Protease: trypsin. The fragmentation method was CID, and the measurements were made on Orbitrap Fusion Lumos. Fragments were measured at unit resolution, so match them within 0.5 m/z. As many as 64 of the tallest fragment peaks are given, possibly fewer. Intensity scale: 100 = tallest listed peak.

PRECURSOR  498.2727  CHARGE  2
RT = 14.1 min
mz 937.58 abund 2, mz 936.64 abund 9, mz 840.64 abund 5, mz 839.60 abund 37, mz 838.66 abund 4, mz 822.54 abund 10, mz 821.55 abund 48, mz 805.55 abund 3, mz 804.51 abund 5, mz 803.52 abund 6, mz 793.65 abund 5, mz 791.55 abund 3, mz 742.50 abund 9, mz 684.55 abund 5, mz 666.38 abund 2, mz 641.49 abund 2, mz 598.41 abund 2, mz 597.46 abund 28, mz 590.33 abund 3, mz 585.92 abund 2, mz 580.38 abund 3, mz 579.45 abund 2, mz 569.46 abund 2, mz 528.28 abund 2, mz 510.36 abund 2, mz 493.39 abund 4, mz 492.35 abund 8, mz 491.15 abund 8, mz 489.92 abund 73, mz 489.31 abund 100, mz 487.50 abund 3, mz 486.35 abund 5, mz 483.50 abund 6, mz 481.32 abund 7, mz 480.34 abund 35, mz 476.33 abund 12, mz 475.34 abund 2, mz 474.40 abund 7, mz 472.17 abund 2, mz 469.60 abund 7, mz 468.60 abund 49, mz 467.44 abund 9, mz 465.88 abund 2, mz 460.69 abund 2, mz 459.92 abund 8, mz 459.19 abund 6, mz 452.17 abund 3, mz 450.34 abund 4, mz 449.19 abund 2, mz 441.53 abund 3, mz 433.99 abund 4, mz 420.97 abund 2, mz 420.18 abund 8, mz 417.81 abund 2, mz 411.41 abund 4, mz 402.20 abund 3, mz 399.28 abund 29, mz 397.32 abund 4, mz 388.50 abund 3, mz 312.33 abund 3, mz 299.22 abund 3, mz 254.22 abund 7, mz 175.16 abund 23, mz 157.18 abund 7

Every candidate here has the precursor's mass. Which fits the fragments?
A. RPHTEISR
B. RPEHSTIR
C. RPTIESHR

Answer: C (RPTIESHR).

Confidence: 0.99
Assigned peaks: y_1-H2O 157.18, y_1 175.16, b_2 254.22, y_2 312.33, y_3 399.28, b_4-H2O 450.34, b_4 468.60, b_4 isotope 469.60, parent-H2O^2 489.31, y_4-H2O 510.36, y_4 528.28, a_5 569.46, b_5-H2O 579.45, b_5-NH3 580.38, b_5 597.46, b_5 isotope 598.41, y_5 641.49, b_6-H2O 666.38, b_6 684.55, y_6 742.50, b_7-H2O 803.52, b_7 821.55, y_7 839.60, y_7 isotope 840.64